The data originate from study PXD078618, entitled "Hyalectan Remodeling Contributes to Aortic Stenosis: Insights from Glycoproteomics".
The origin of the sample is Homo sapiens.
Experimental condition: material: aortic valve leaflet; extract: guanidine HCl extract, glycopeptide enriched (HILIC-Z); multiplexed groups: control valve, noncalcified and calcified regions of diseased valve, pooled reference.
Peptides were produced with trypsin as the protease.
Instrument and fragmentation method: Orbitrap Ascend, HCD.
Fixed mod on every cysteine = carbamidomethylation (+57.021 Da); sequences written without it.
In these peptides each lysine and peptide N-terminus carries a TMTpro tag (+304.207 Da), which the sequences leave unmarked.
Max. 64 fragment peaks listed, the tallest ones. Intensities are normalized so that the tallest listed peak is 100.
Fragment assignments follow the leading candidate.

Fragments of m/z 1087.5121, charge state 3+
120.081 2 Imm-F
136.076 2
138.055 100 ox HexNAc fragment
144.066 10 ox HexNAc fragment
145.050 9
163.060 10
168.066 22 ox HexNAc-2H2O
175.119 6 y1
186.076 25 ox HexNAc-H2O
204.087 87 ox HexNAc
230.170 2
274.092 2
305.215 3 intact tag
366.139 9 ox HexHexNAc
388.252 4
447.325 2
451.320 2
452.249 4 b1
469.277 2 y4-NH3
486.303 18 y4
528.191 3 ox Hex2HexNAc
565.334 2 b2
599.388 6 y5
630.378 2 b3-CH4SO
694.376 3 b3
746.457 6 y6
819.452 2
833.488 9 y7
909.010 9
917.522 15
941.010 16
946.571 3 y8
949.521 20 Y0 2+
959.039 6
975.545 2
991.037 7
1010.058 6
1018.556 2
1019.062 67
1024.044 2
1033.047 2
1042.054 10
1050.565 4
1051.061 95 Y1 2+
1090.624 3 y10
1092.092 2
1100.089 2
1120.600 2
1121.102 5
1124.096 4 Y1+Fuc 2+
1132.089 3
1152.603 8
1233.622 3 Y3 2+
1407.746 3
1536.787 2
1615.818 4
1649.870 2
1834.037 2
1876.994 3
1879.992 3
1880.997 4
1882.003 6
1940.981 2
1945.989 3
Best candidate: M[Oxidation]IEN[Glycan:HexNAc2Hex5Fuc1]GSLSFLPTLR [strong]
PTMs: oxidation on M1 and an N-glycan of composition HexNAc2Hex5Fuc1 on N4 | Chemical formula: C130[13C]7H227N21[15N]2O64S | Calculated monoisotopic mass: 3259.5111 Da | Error: +1.0 ppm | Explained intensity: 65% | Backbone bonds with an ion: 10 of 13 | Organism: Homo sapiens | Measured neutral mass: 3259.514 Da